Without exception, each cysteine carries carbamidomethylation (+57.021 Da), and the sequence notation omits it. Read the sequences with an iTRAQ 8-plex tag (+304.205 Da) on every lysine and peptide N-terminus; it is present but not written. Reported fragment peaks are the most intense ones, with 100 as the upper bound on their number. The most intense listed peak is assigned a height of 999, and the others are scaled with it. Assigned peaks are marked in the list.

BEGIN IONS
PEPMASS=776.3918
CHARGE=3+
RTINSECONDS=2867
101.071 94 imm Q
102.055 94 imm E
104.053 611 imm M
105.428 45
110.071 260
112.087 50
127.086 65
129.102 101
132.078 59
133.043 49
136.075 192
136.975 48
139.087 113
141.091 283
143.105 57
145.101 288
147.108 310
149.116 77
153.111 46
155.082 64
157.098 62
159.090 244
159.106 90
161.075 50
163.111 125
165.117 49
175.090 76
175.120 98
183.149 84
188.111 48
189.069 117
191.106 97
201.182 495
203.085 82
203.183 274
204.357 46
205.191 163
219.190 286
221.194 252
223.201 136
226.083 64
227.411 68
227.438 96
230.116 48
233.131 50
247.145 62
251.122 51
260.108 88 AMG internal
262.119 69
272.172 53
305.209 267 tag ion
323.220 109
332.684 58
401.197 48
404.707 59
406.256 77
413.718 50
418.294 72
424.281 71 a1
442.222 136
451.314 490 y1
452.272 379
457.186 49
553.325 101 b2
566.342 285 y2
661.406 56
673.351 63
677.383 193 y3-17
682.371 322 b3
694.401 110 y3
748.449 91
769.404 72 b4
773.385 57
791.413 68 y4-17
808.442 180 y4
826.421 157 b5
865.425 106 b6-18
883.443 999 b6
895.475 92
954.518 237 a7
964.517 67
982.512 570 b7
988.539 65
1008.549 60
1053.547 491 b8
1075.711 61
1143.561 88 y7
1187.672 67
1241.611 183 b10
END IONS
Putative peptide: FTESGGVAMGMFNQDK
Confidence: 0.99
Precursor mass error: -0.5 ppm
Explained intensity: 45%
Backbone bonds with an ion: 13 of 15
Neutral mass: 2326.154 Da
Residues the ladder does not order: F1-T2, M11-F12

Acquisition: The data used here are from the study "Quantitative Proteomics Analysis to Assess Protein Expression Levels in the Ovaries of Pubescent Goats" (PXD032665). Taxon: Capra hircus. The sample: strain: Anhui white goat; material: ovary; itraq mix: prepubertal and pubertal ovaries. The proteins underwent trypsin digestion. Mass spectrometer used: Q Exactive HF.